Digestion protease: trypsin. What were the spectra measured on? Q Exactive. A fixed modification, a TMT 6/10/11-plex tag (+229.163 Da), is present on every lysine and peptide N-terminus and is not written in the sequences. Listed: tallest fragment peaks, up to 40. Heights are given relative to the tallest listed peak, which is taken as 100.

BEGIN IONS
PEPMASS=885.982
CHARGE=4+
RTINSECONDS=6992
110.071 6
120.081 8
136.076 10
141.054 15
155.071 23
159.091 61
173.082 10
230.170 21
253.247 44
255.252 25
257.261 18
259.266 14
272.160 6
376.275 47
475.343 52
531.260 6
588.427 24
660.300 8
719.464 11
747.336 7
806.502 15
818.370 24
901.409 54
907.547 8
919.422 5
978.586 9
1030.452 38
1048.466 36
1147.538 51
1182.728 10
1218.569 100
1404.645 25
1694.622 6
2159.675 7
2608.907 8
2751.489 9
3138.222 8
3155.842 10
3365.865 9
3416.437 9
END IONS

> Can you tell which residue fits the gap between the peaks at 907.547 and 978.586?
The separation is 71.039, consistent with alanine (A) at residue mass 71.037.

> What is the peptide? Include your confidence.
ADDESATEVAWVVVYLSALSNLATSMLVK
Confidence in the match: secure, 99%

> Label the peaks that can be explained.
136.076 (Imm-Y), 159.091 (Imm-W), 230.170 (whole tag), 272.160 (internal LSA), 376.275 (y(1)), 475.343 (y(2)), 531.260 (b(3)), 588.427 (y(3)), 660.300 (b(4)), 719.464 (y(4)), 747.336 (b(5)), 806.502 (y(5)), 818.370 (b(6)), 901.409 (b(7)-H2O), 907.547 (y(6)), 919.422 (b(7)), 978.586 (y(7)), 1030.452 (b(8)-H2O), 1048.466 (b(8)), 1147.538 (b(9)), 1218.569 (b(10)), 1404.645 (b(11))

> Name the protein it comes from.
Importin subunit alpha (KIW84_061923, A0A9D4W6C8, Pisum sativum), residues 266 to 294.

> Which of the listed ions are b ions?
b3, b4, b5, b6, b7, b8, b9, b10 and b11.

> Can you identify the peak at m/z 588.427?
m/z 588.427, ion y(3), the last 3 residues (LVK), charge 1+.

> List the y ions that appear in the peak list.
y1, y2, y3, y4, y5, y6 and y7.